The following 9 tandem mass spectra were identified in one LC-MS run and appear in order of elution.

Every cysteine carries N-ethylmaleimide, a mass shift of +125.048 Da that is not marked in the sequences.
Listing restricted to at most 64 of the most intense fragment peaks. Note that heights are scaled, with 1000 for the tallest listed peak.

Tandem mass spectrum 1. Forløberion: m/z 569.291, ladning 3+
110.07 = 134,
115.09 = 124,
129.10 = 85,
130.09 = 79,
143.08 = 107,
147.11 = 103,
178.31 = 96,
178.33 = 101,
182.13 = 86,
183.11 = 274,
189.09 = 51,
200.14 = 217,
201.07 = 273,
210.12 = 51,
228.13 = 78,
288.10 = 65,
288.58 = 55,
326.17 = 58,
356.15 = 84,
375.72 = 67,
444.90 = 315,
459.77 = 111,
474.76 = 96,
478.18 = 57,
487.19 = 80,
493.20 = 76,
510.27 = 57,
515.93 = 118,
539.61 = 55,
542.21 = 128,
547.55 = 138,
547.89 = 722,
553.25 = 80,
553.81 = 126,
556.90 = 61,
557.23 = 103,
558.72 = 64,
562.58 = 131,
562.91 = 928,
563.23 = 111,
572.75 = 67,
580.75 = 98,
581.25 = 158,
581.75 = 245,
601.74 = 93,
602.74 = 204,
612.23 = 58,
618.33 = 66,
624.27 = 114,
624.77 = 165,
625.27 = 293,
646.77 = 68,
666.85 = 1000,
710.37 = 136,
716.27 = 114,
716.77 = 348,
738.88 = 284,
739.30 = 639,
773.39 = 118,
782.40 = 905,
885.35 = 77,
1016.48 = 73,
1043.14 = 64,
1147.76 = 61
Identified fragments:
m/z 375.72: y7(2+)
m/z 459.77: y9(2+) +PA
m/z 553.81: y11(2+) +TS
m/z 618.33: y12(2+) +E
m/z 666.85: y13(2+) +P
m/z 710.37: y14(2+) +S
m/z 738.88: y15(2+) +G
m/z 782.40: y16(2+) +S
m/z 143.08: b2 +AA
m/z 773.39: y16-18(2+)
m/z 115.09: a2
Ranking:
1) AASGSPETSPAPPGPARR	fairly confident, 90%
Modifications: none
Molecular formula: C71H116N24O25
Monoisotopic mass: 1704.8543 Da
Explained intensity: 27%

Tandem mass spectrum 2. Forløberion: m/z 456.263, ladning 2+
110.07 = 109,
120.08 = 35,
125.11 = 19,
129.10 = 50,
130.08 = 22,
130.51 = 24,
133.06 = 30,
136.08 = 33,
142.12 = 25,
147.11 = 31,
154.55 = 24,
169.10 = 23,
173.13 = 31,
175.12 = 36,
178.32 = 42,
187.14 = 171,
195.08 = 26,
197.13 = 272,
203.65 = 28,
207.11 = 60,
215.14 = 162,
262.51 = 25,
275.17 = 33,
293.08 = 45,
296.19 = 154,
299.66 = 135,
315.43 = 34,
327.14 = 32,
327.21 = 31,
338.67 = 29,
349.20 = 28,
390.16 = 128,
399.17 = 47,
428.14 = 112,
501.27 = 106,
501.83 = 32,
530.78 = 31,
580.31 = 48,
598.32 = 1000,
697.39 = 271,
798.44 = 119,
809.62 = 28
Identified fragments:
m/z 147.11: y1 +K
m/z 275.17: y2 +Q
m/z 501.27: y4 +PE
m/z 598.32: y5 +P
m/z 299.66: y5(2+)
m/z 697.39: y6 +V
m/z 349.20: y6(2+)
m/z 798.44: y7 +T
m/z 215.14: b2 +IT
m/z 129.10: y1-18
m/z 130.08: y1-17
m/z 580.31: y5-18
m/z 197.13: b2-18
m/z 296.19: b3-18
m/z 187.14: a2
Ranking:
1) ITVPPEQK	confident, 99%
Modifications: none
Molecular formula: C41H70N10O13
Monoisotopic mass: 910.5124 Da
Explained intensity: 70%

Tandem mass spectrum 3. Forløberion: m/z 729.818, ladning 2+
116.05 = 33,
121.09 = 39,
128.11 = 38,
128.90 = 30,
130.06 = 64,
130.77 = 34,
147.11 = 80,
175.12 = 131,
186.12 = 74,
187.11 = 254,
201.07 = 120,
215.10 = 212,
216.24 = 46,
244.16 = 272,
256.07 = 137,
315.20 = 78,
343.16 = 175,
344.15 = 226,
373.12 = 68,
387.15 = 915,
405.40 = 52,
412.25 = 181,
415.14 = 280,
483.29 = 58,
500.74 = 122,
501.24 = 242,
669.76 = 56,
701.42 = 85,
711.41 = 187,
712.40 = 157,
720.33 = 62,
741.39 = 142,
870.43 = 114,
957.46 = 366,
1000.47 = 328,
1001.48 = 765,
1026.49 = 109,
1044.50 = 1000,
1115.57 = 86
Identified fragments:
m/z 147.11: y1 +K
m/z 244.16: y2 +P
m/z 315.20: y3 +A
m/z 412.25: y4 +P
m/z 741.39: y7 +TNN
m/z 870.43: y8 +E
m/z 957.46: y9 +S
m/z 1044.50: y10 +S
m/z 415.14: b2 +CW
m/z 1026.49: y10-18
m/z 201.07: a1
m/z 387.15: a2
Ranking:
1) CWSSETNNPAPK	confident, 99%
Modifications: only the fixed ones
Molecular formula: C62H91N17O22S
Monoisotopic mass: 1457.6245 Da
Explained intensity: 49%

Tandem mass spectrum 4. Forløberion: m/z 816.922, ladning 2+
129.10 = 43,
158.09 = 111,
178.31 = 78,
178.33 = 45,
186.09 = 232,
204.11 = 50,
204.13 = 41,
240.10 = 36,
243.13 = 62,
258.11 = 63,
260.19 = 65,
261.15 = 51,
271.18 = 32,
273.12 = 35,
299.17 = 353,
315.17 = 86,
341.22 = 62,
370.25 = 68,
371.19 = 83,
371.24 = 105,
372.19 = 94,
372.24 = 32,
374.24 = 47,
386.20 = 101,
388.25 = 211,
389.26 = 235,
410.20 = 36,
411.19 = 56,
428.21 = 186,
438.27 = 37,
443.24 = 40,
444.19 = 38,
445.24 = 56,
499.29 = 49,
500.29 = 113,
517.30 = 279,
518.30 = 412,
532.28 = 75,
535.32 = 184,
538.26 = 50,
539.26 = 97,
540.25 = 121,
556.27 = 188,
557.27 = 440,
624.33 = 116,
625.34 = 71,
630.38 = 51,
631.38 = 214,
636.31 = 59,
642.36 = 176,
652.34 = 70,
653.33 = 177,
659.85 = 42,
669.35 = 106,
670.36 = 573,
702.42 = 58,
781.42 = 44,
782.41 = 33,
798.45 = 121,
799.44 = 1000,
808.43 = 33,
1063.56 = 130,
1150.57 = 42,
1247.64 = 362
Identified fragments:
m/z 341.22: y3 +PPK
m/z 438.27: y4 +P
m/z 535.32: y5 +P
m/z 808.43: y8 +AMA
m/z 1063.56: y11 +PSA
m/z 532.28: y11(2+)
m/z 1247.64: y13 +PS
m/z 624.33: y13(2+)
m/z 315.17: b3 +LSN
m/z 386.20: b4 +A
m/z 129.10: y1-18
m/z 518.30: y5-17
m/z 273.12: internal SNA
Ranking:
1) LSNAPSPSAAMAPPPPK	confident, 99%
Modifications: none
Molecular formula: C72H117N19O22S
Monoisotopic mass: 1631.8341 Da
Explained intensity: 20%

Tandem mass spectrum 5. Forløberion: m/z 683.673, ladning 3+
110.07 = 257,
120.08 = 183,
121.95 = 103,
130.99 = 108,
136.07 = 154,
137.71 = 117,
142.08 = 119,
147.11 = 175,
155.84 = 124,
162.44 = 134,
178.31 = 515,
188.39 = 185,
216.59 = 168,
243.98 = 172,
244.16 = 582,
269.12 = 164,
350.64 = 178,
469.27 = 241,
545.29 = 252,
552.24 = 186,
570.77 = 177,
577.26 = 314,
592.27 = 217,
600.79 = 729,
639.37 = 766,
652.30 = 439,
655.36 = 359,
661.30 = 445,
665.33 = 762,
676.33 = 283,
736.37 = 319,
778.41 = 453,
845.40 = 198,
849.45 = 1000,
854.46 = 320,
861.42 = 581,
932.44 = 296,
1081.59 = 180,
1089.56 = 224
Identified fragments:
m/z 147.11: y1 +K
m/z 244.16: y2 +P
m/z 577.26: y5 +SDM
m/z 676.33: y6 +V
m/z 861.42: y8 +GQ
m/z 932.44: y9 +A
m/z 600.79: y12(2+) +PGN
m/z 665.33: b6
m/z 778.41: b7 +L
m/z 849.45: b8 +A
m/z 592.27: y12-17(2+)
m/z 269.12: internal PGN
m/z 110.07: imm. H
Ranking:
1) ILHDDALAPGNAGQVSDMPK	fairly confident, 90%
Modifications: none
Molecular formula: C87H141N25O30S
Monoisotopic mass: 2047.9997 Da
Explained intensity: 48%

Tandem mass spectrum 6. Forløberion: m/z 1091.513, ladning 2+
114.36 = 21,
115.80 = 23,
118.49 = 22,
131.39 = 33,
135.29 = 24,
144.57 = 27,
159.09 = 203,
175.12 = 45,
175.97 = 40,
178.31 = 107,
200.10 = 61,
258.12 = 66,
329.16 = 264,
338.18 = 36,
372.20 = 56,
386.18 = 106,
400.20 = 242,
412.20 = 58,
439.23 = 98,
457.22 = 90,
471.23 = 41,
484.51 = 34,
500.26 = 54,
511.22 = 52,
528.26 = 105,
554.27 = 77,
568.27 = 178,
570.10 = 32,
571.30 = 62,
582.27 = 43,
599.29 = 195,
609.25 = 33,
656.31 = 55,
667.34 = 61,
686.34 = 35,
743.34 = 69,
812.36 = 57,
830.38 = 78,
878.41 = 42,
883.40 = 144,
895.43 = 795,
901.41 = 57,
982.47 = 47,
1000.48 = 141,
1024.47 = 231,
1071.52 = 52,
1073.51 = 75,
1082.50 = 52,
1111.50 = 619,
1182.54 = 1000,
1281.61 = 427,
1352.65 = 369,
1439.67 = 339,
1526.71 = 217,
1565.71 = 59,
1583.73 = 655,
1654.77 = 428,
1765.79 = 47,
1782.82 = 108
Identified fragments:
m/z 175.12: y1 +R
m/z 338.18: y2 +Y
m/z 439.23: y3 +T
m/z 568.27: y4 +E
m/z 667.34: y5 +V
m/z 895.43: y7 +PM
m/z 1024.47: y8 +E
m/z 1111.50: y9 +S
m/z 1182.54: y10 +A
m/z 1281.61: y11 +V
m/z 1352.65: y12 +A
m/z 1439.67: y13 +S
m/z 1526.71: y14 +S
m/z 1583.73: y15 +G
m/z 1654.77: y16 +A
m/z 1782.82: y17 +Q
m/z 329.16: b3 +AAW
m/z 400.20: b4 +A
m/z 528.26: b5 +Q
m/z 599.29: b6 +A
m/z 656.31: b7 +G
m/z 743.34: b8 +S
m/z 830.38: b9 +S
m/z 901.41: b10 +A
m/z 1000.48: b11 +V
m/z 1071.52: b12 +A
m/z 878.41: y7-17
m/z 1565.71: y15-18
m/z 1765.79: y17-17
m/z 511.22: b5-17
m/z 582.27: b6-17
m/z 812.36: b9-18
m/z 883.40: b10-18
m/z 982.47: b11-18
m/z 500.26: a5
m/z 571.30: a6
m/z 1082.50: p-18(2+)
m/z 200.10: internal AQ
m/z 258.12: internal AW
m/z 386.18: internal WAQ
m/z 457.22: internal AWAQ
m/z 159.09: imm. W
Ranking:
1) AAWAQAGSSAVASEPMVETYR	confident, 99%
Modifications: none
Molecular formula: C94H144N26O32S
Monoisotopic mass: 2181.0161 Da
Explained intensity: 92%

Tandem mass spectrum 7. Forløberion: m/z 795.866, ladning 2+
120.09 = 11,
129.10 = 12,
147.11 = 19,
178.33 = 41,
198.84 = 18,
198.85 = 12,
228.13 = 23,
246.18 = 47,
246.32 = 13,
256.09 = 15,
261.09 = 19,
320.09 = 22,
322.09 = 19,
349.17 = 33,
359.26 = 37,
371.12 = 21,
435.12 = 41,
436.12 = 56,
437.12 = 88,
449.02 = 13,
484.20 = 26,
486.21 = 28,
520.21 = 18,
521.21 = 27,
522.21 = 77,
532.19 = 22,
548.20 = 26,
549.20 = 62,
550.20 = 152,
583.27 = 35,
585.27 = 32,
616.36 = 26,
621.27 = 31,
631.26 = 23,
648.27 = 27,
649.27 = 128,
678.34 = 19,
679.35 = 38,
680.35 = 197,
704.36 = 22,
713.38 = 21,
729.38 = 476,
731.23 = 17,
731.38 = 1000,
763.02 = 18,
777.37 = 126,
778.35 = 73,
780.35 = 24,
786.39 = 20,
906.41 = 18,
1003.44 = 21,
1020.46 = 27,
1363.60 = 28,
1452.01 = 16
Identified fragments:
m/z 147.11: y1 +K
m/z 349.17: y3 +SD
m/z 777.37: y6 +EWI
m/z 906.41: y7 +E
m/z 1020.46: y8 +N
m/z 1363.60: y11 +DDI
m/z 228.13: b2 +LN
m/z 129.10: y1-18
m/z 1003.44: y8-17
Ranking:
1) LNDDINEEWISDK	fairly confident, 90%
Modifications: none
Molecular formula: C68H103N17O27
Monoisotopic mass: 1589.7209 Da
Explained intensity: 9%

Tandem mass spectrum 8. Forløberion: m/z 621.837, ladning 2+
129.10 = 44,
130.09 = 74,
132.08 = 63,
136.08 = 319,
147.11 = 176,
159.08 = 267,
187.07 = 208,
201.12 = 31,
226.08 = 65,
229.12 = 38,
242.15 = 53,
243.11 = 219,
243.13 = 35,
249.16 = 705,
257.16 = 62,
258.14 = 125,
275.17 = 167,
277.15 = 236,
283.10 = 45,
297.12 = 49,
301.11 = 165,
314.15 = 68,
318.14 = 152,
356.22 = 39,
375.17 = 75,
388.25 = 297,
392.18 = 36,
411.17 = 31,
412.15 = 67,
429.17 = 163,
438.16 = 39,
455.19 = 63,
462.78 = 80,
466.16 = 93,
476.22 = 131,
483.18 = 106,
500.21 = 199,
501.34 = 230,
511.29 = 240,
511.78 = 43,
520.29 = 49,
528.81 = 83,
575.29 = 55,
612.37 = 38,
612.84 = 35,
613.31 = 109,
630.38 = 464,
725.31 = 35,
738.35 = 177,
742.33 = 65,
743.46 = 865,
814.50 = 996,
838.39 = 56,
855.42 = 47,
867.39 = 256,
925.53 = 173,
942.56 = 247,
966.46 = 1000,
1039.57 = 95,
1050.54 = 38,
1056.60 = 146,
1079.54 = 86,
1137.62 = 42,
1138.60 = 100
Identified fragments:
m/z 147.11: y1 +K
m/z 275.17: y2 +Q
m/z 388.25: y3 +L
m/z 501.34: y4 +I
m/z 630.38: y5 +E
m/z 743.46: y6 +L
m/z 814.50: y7 +A
m/z 942.56: y8 +Q
m/z 1056.60: y9 +N
m/z 528.81: y9(2+)
m/z 187.07: b2 +DA
m/z 301.11: b3 +N
m/z 429.17: b4 +Q
m/z 500.21: b5 +A
m/z 742.33: b7 +LE
m/z 855.42: b8 +I
m/z 129.10: y1-18
m/z 130.09: y1-17
m/z 257.16: y2-18
m/z 258.14: y2-17
m/z 612.37: y5-18
m/z 925.53: y8-17
m/z 462.78: y8-18(2+)
m/z 1039.57: y9-17
m/z 520.29: y9-17(2+)
m/z 283.10: b3-18
m/z 412.15: b4-17
m/z 483.18: b5-17
m/z 725.31: b7-17
m/z 838.39: b8-17
m/z 1079.54: b10-17
m/z 159.08: a2
m/z 242.15: internal LQ
m/z 243.11: internal NQ
m/z 243.13: internal LE
m/z 314.15: internal ANQ
m/z 356.22: internal LEI
Ranking:
1) DANQALEILQK	fairly confident, 85%
2) DANQALEIIQK	doubtful, 10%
Mass alone cannot separate the I and L versions.
Modifications: none
Molecular formula: C53H91N15O19
Monoisotopic mass: 1241.6616 Da
Explained intensity: 60%

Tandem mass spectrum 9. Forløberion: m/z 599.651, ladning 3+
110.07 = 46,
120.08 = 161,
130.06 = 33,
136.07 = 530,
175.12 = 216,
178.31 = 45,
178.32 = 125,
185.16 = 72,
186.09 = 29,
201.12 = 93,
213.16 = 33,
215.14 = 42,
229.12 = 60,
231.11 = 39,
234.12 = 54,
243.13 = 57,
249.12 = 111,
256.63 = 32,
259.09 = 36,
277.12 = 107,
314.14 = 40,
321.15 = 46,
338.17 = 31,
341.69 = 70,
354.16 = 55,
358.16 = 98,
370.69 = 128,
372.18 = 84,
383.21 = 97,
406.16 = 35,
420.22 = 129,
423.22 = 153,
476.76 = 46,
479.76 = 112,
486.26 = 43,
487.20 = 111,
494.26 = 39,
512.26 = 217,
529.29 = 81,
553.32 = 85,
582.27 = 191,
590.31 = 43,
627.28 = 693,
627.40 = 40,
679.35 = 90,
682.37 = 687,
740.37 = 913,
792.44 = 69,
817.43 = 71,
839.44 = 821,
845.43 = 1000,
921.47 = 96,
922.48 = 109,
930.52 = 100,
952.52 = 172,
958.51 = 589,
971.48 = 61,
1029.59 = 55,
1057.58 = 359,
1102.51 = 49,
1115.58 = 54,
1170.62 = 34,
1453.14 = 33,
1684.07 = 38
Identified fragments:
m/z 175.12: y1 +R
m/z 383.21: y3 +AH
m/z 512.26: y4 +E
m/z 256.63: y4(2+)
m/z 627.28: y5 +D
m/z 314.14: y5(2+)
m/z 740.37: y6 +I
m/z 370.69: y6(2+)
m/z 839.44: y7 +V
m/z 420.22: y7(2+)
m/z 952.52: y8 +I
m/z 476.76: y8(2+)
m/z 1115.58: y9 +Y
m/z 553.32: b4
m/z 682.37: b5 +E
m/z 341.69: b5(2+)
m/z 845.43: b6 +Y
m/z 423.22: b6(2+)
m/z 958.51: b7 +I
m/z 479.76: b7(2+)
m/z 1057.58: b8 +V
m/z 529.29: b8(2+)
m/z 817.43: a6
m/z 930.52: a7
m/z 1029.59: a8
m/z 185.16: internal IV-28
m/z 201.12: internal ID-28
m/z 213.16: internal IV
m/z 229.12: internal ID
m/z 358.16: internal IDE
m/z 110.07: imm. H
m/z 136.07: imm. Y
Ranking:
1) RIPWEYIVIDEAHR	confident, 99%
Modifications: none
Molecular formula: C83H125N23O22
Monoisotopic mass: 1795.9370 Da
Explained intensity: 79%

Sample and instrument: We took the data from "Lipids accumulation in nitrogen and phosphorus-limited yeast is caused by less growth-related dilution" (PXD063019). The study's record names Yarrowia lipolytica and Rhodotorula toruloides. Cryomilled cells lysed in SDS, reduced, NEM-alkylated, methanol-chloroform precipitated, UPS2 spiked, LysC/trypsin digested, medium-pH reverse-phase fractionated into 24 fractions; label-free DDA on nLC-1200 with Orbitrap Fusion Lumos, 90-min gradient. Sample details: strain: IFO0880; material: cells; method: label-free data-dependent acquisition, Orbitrap Fusion Lumos. The proteins had been digested by trypsin. Precursor fragmentation: HCD.